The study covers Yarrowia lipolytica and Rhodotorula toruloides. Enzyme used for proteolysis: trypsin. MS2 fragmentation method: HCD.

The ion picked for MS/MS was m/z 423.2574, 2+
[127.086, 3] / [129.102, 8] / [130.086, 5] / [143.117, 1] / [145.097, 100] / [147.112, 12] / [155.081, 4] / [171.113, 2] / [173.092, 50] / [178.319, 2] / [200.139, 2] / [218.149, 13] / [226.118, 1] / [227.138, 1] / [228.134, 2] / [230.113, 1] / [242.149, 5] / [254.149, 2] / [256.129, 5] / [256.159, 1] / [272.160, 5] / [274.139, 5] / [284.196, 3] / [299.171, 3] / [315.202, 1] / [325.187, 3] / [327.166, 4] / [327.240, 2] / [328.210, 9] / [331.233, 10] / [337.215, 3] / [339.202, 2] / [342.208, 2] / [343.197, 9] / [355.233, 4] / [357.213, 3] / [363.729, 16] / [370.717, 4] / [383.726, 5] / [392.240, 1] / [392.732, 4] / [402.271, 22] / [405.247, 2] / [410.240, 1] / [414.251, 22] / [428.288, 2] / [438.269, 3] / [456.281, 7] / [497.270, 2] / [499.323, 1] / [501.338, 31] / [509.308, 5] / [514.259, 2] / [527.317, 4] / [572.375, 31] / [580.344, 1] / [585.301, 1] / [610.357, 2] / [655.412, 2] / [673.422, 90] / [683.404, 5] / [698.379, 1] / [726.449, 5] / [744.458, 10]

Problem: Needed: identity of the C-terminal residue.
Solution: K (lysine).

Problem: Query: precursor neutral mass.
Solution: Neutral mass: 844.500 Da; formula: (m/z − 1.00728) × 2.

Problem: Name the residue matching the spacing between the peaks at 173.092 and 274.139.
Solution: The gap comes to 101.047. The residue that fits is threonine (T), residue mass 101.048.

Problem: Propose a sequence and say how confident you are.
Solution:
1. TATAVALAK (0.99)

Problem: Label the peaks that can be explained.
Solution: y1-H2O = 129.10 | y1-NH3 = 130.09 | int(AV-CO) = 143.12 | a2 = 145.10 | y1 = 147.11 | b2-H2O = 155.08 | int(AV) = 171.11 | b2 = 173.09 | y2-H2O = 200.14 | y2 = 218.15 | int(AVA) = 242.15 | int(TAV-H2O) = 254.15 | b3-H2O = 256.13 | int(TAV) = 272.16 | b3 = 274.14 | int(VAL) = 284.20 | b4-H2O = 327.17 | y7-H2O(2+) = 328.21 | y3 = 331.23 | y7(2+) = 337.22 | int(ATAV) = 343.20 | int(AVAL) = 355.23 | y8-H2O(2+) = 363.73 | y4 = 402.27 | prec-H2O(2+) = 414.25 | b6-H2O = 497.27 | y5 = 501.34 | y6 = 572.38 | b7-H2O = 610.36 | y7-H2O = 655.41 | y7 = 673.42 | y8-H2O = 726.45 | y8 = 744.46

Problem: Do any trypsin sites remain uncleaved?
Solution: None.